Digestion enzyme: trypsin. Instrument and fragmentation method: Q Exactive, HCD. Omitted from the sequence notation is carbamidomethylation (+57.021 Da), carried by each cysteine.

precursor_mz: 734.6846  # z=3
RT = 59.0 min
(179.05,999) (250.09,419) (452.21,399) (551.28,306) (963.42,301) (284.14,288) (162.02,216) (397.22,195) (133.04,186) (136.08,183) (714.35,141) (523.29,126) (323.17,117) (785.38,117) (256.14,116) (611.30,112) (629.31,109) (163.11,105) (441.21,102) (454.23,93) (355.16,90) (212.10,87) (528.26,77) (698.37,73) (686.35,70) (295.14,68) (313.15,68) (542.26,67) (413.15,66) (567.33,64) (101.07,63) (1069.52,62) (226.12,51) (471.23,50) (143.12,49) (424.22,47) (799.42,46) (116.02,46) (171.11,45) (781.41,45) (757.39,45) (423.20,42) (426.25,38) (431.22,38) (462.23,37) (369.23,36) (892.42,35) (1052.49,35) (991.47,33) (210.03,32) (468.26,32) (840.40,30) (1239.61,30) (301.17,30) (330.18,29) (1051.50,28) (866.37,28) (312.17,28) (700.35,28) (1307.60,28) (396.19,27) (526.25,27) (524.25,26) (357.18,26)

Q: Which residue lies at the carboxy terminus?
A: Cysteine, written C.

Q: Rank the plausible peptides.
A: VAPWIMTPNTQPPQEVYAC, 0.98

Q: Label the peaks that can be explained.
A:
179.05	y1
250.09	y2
452.21	internal PPQE
551.28	internal PPQEV
963.42	y8
397.22	internal PWI
133.04	Imm-C(cam)
136.08	Imm-Y
714.35	internal PPQEVY
323.17	internal QPP
629.31	internal PWIMT
441.21	internal PNTQ
355.16	internal PQE
528.26	internal PWIM
698.37	b6
295.14	internal TPN-H2O
313.15	internal TPN
413.15	y3
567.33	b5
101.07	Imm-Q
143.12	a2
424.22	internal TQPP
799.42	b7
171.11	b2
781.41	b7-H2O
468.26	internal APWI
1239.61	b11
866.37	y7
357.18	internal QEV